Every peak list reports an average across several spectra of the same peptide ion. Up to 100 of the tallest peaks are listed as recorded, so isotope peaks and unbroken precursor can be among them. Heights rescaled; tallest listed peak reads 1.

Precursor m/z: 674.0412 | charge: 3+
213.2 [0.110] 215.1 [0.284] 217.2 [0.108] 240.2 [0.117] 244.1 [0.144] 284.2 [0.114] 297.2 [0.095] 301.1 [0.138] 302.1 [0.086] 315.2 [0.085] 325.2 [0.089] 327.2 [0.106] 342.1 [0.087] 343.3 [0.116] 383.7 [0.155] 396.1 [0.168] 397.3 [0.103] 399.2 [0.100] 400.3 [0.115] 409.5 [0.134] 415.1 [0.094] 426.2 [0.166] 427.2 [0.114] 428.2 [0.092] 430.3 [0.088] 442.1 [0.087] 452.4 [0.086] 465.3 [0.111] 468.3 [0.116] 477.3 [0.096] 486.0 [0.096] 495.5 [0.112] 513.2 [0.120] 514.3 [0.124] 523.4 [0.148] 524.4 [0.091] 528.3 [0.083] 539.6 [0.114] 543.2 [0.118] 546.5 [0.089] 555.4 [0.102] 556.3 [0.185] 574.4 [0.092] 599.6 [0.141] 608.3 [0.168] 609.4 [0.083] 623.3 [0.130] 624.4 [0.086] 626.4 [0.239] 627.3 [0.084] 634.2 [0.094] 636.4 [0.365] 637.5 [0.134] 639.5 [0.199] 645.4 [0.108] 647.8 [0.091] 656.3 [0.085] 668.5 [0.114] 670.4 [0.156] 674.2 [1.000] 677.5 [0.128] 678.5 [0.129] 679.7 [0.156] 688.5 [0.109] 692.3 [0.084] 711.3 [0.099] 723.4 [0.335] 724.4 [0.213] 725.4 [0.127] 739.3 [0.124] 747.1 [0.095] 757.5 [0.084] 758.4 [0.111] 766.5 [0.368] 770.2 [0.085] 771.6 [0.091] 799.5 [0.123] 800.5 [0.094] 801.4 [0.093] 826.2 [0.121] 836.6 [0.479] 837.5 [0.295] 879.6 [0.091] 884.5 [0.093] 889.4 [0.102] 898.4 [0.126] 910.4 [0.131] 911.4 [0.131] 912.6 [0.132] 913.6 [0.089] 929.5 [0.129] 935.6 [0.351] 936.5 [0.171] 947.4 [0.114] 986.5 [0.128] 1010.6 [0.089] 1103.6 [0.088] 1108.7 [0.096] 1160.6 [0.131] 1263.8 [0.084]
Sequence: ENVTSIIGN(deam)GVVLSPAAL(+6)MK (prob. 0.98)
Mods: deamidation on N9 and a heavy SILAC label on L18
Molecular formula: C82[13C]6H152N22O29S
Bonds covered: 11 of 19
From protein: Adenylosuccinate synthetase (purA, P0A7D4)
Protein's organism: Escherichia coli
Order taken from the database: E1-N2, T4-I7, G8-N9, P15-A16, L18-K20
What each peak is: y3 = 397.3, y4 = 468.3, y6 = 636.4, y7 = 723.4, y8 = 836.6, y9 = 935.6, y11²⁺ = 546.5, y13 = 1263.8, b2 = 244.1, b3 = 343.3, b9 = 929.5, b10 = 986.5, b3-H2O = 325.2, b4-H2O = 426.2, b5-H2O = 513.2, b5-NH3 = 514.3, b6-H2O = 626.4, b9-H2O = 911.4, a3 = 315.2, y6 M+1 = 637.5, y8 M+1 = 837.5, y9 M+1 = 936.5

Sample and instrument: Organism of origin: Escherichia coli. Fragmentation was carried out by HCD. Low-resolution MS/MS; allow 0.5 m/z on fragment masses.